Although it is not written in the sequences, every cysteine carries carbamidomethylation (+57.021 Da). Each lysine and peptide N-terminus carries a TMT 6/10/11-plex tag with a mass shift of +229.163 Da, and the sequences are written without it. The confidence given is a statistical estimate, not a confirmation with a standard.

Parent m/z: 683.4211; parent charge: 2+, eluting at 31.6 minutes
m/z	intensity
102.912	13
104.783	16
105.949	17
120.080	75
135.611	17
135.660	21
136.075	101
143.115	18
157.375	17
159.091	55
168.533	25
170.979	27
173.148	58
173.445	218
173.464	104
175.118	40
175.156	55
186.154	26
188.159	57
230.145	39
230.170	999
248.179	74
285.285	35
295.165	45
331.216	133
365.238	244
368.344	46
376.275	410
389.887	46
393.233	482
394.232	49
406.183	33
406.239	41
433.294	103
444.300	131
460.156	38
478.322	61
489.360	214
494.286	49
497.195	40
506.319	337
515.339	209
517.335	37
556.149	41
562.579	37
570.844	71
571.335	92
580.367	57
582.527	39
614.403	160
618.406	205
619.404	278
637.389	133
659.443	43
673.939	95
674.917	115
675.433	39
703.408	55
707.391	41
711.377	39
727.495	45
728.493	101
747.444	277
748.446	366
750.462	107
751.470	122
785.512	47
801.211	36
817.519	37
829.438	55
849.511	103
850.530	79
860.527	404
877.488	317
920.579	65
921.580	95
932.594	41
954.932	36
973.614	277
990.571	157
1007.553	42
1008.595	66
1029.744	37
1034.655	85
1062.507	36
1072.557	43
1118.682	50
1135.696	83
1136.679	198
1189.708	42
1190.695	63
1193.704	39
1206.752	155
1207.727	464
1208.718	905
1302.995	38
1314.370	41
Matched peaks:
- imm(Y), 136.075
- tag ion, 230.170
- a1, 365.238
- y1, 376.275
- b1, 393.233
- a2, 478.322
- y2, 489.360
- b2, 506.319
- y3, 618.406
- b3, 619.404
- precursor-NH3^2, 674.917
- y4, 747.444
- b4, 748.446
- y5, 860.527
- b5, 877.488
- y6, 973.614
- b6, 990.571
Interpretation: YLLEELK
Match probability: 0.99
Formula: C59[13C]8H110N10[15N]2O17
Calculated mass: 1364.8321 Da
Cleavages seen: 6 of 6
Observed mass: 1364.828 Da
Residues the ladder does not order: none
Further peaks fit a co-eluting peptide: TLAVLGFGK (2+), giving y2 433.294, b2 444.300, b3 515.339, y3 580.367, y4 637.389, b5 727.495, y7 920.579

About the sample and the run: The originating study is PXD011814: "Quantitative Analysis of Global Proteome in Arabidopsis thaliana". Sample species: Arabidopsis thaliana. Liquid nitrogen grinding, urea lysis, TCA precipitation, trypsin digestion, TMT 6-plex labelling, high pH RP-HPLC into 18 fractions, nanoLC-MS/MS on Q Exactive with EASY-nLC 1000. Sample details: material: seedling. Digestion protease: trypsin. MS2 spectra: HCD, acquired on Q Exactive.